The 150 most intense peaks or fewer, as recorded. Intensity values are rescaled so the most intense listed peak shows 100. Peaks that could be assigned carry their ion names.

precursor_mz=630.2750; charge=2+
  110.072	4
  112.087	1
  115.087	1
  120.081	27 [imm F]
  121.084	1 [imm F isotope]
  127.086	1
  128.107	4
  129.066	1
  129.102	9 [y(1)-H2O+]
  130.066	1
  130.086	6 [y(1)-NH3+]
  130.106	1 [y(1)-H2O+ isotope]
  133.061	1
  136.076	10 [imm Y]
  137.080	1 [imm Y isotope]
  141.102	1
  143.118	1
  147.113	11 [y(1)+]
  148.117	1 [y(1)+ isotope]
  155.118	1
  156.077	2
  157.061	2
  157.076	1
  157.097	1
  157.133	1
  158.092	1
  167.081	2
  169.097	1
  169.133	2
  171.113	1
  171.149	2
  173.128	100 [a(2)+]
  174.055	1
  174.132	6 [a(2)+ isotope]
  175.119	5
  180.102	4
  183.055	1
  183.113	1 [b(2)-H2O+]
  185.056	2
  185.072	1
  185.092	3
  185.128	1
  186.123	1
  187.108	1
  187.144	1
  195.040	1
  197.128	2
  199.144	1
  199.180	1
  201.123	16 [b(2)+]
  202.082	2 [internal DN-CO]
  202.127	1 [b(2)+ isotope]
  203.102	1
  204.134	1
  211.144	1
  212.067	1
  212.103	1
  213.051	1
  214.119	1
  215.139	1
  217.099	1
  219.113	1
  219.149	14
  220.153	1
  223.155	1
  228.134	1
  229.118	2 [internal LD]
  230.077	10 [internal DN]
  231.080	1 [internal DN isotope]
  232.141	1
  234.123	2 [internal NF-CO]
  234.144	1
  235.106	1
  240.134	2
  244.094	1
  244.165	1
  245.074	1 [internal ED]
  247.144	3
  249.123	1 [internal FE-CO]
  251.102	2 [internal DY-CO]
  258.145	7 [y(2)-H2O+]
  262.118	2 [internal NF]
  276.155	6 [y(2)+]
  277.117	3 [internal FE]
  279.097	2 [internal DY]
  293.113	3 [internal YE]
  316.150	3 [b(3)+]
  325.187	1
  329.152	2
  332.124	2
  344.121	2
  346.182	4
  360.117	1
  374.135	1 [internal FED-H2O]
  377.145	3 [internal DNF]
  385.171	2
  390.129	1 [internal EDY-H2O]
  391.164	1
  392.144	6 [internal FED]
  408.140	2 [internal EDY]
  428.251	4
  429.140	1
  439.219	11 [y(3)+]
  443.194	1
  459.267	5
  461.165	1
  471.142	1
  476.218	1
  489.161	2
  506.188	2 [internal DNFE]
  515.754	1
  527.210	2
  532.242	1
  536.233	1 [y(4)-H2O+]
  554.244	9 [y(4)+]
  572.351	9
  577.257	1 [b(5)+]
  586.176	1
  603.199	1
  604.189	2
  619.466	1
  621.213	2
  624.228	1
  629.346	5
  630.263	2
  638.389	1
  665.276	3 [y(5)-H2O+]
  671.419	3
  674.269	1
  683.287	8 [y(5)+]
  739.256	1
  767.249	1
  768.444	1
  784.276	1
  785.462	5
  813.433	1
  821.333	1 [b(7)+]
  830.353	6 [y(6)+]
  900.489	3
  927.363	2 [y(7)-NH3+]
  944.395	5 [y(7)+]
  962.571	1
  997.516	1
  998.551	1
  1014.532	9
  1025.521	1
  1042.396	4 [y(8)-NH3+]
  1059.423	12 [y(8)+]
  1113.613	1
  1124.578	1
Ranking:
- SLDNFEDYEK 99%
Modifications: none | Theoretical neutral mass: 1258.5354 Da | Matched intensity: 65% | Observed mass: 1258.535 Da | Cleavage: one end was not made by the enzyme | Residues whose order the peaks leave open: S1-L2

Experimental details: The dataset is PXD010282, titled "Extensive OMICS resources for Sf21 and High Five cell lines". The study covers Spodoptera frugiperda and Trichoplusia ni. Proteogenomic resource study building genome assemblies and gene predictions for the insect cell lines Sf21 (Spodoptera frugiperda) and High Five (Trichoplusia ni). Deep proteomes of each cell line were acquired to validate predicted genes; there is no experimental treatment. Experimental condition: strain: Sf21; material: cells; extract: tryptic peptides, high pH reversed-phase prefractionated; method: MaxQuant Andromeda peak list, HCD FTMS. The proteins had been digested by trypsin. Note that fragments of known charge are reported as if singly charged.